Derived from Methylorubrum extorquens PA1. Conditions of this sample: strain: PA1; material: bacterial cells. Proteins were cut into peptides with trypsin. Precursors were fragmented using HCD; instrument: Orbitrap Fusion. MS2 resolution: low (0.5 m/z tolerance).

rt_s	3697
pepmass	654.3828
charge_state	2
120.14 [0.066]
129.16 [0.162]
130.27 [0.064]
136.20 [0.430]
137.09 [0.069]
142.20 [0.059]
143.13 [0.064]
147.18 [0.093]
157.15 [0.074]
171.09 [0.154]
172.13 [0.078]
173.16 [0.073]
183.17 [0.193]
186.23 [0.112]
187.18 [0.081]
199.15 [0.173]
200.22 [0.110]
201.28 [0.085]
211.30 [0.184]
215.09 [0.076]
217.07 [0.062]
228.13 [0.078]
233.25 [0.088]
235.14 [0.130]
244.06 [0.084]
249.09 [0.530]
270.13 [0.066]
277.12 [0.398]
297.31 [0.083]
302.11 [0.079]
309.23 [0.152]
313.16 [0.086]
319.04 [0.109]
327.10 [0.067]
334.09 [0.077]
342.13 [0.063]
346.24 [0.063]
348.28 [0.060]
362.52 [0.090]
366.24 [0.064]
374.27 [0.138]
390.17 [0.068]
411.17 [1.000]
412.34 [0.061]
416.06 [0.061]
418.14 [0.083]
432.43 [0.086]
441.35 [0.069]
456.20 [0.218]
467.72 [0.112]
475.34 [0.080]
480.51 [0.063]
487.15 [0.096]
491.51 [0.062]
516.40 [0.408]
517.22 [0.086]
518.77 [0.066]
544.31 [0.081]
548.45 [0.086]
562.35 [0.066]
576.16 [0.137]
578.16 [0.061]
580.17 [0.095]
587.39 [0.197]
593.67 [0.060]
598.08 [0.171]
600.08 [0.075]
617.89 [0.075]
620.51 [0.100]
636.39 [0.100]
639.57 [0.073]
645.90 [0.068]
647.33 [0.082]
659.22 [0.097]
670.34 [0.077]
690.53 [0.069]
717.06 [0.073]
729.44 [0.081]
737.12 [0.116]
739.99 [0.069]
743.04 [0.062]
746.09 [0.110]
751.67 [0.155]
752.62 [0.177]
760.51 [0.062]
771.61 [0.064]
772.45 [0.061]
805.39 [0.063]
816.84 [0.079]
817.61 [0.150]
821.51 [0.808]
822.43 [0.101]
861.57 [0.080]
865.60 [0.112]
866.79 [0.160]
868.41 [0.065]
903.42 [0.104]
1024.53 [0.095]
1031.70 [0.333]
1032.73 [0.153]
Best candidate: IYPLPHMPVLK, 99%
Molecular formula: C64H102N14O13S | Calculated mass: 1306.7472 Da | Error: +3.0 ppm | Intensity explained: 41% | Bond coverage: 7 of 10 | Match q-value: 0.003 | Order taken from the database: P5-H6, P8-L10
Interpreted peaks: y1-H2O (129.16) | imm Y (136.20) | y1 (147.18) | a2 (249.09) | b2 (277.12) | a3 (346.24) | b3 (374.27) | y7++ (411.17) | y4 (456.20) | y9++ (516.40) | y5 (587.39) | y10++ (598.08) | y7 (821.51) | y7 M+1 (822.43) | y9 (1031.70) | y9 M+1 (1032.73)